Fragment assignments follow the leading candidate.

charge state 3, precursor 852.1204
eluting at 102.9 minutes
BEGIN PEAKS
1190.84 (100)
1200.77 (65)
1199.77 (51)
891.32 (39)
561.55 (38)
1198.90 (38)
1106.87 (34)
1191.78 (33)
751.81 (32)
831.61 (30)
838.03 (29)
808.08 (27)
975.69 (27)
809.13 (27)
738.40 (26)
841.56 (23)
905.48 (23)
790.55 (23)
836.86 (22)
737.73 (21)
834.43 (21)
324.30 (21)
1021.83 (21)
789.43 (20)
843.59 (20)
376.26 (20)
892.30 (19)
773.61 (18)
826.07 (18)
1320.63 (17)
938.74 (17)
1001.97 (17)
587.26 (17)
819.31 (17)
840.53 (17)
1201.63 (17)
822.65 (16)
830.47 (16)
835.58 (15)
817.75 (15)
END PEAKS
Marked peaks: y3^2 (324.30), y7^2 (587.26), y8 (1320.63), y16^2 (1106.87), y16^3 (738.40), b5 (789.43), b8^2 (561.55), b16^2 (1190.84)
Hits: {"(tmt)-LTSEEFNAIFTFYDK(tmt)DR": 0.90}
PTMs: a TMT 6/10/11-plex tag on the N-terminus and a TMT 6/10/11-plex tag on K15 | Monoisotopic mass: 2553.3157 Da | Backbone bonds with an ion: 7 of 16 | From protein: Calretinin (CALB2, P22676) | Precursor neutral mass: 2553.339 Da | Order not fixed by the main ion series: T2-E5, F6-A8, T11-D14, K15-D16

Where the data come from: Species sampled: Homo sapiens. Sample details: material: formalin-fixed paraffin-embedded tumour tissue; clinical group: soft tissue sarcoma; mixed: 10 sarcoma patient samples plus pooled reference; fraction: high-pH fraction 04. Proteolytic enzyme: trypsin. The mass spectrometer used was Orbitrap Fusion Lumos, with CID as the fragmentation method. Fragments were measured at unit resolution, so match them within 0.5 m/z.